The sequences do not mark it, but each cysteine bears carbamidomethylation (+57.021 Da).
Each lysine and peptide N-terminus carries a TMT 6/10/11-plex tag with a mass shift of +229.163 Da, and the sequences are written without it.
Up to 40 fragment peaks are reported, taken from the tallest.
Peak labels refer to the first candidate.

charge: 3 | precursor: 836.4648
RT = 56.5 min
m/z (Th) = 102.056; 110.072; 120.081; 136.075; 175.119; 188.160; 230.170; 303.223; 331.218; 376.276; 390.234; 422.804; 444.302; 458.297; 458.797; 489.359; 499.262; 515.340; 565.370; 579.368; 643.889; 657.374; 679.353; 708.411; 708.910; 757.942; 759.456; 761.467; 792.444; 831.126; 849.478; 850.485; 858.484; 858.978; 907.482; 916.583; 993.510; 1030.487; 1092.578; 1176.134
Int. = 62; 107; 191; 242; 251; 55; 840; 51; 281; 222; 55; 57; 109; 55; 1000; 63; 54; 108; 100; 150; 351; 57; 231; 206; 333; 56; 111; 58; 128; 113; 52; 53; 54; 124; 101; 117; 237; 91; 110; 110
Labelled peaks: y1+ 175.12 | y5+ 679.35 | y8+ 993.51 | y9+ 1092.58 | b1+ 331.22 | b2+ 444.30 | b4+ 916.58 | b4++ 458.80 | b5++ 515.34 | b6++ 579.37 | b7++ 643.89 | b8++ 708.41 | b9++ 757.94 | b11++ 858.48 | y4-NH3+ 499.26 | b11-H2O++ 849.48 | a1+ 303.22 | imm(E) 102.06 | imm(Y) 136.08 | intact tag 230.17 | b8++ 13C 708.91
ID: TIKDLQEEVSNLYNNIR, 99%
Precursor error: -2.8 ppm; Matched intensity: 73%; Bond coverage: 11 of 16; From protein: E3 UFM1-protein ligase 1 (Ufl1, Q8CCJ3); Position in protein: 535-551; Taxon: Mus musculus; Measured neutral mass: 2506.373 Da

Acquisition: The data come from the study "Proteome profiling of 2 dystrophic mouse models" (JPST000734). The sample analysed here came from Mus musculus. Experimental condition: strain: C57BL/6 background; material: tibialis anterior muscle; health: mixed: healthy and Duchenne muscular dystrophy models; multiplexed genotypes: wild type, mdx, mdx52 (3 mice each); fraction: IEF fraction 66. Enzyme: trypsin. Mass spectrometer Q Exactive, fragmentation HCD.